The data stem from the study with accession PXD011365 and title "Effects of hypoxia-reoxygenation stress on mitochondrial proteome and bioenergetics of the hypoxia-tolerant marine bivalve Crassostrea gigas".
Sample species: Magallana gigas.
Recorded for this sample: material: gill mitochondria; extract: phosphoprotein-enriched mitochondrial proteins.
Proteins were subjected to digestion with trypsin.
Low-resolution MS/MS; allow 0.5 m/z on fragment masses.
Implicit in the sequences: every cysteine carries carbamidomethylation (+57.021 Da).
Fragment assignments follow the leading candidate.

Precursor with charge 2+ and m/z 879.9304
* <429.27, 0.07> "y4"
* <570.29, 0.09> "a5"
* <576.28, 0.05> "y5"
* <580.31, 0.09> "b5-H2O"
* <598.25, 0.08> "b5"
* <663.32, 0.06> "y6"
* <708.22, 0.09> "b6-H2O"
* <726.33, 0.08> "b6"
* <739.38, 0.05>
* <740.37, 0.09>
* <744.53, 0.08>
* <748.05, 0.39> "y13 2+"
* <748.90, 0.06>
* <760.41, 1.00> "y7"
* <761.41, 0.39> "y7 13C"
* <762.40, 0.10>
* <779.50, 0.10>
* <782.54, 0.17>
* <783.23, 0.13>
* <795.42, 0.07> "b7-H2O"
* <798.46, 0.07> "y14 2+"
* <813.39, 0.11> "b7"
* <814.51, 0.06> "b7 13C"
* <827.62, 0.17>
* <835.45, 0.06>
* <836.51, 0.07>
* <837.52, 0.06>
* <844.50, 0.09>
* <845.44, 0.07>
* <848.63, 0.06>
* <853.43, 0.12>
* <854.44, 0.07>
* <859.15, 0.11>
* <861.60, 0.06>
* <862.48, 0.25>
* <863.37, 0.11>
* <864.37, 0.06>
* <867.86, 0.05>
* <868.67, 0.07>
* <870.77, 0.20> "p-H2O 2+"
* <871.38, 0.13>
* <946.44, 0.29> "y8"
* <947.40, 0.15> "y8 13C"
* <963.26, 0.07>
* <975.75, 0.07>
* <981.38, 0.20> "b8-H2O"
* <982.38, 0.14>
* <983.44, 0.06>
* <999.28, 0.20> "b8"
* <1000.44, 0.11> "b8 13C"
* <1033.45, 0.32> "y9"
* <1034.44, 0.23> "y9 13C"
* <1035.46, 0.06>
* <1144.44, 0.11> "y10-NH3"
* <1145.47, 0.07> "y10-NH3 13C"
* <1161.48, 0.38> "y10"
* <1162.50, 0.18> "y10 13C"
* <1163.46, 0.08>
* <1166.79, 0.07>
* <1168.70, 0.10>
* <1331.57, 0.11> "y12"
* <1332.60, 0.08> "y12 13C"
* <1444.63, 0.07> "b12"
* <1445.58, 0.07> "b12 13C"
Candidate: YTYGIQSWPSFNPAK
P(correct): 99%
Calculated mass: 1757.8413 Da
Precursor error: +2.8 ppm
Matched intensity: 64%
Measured neutral mass: 1757.846 Da
Order not fixed by the main ion series: G4-I5, P13-K15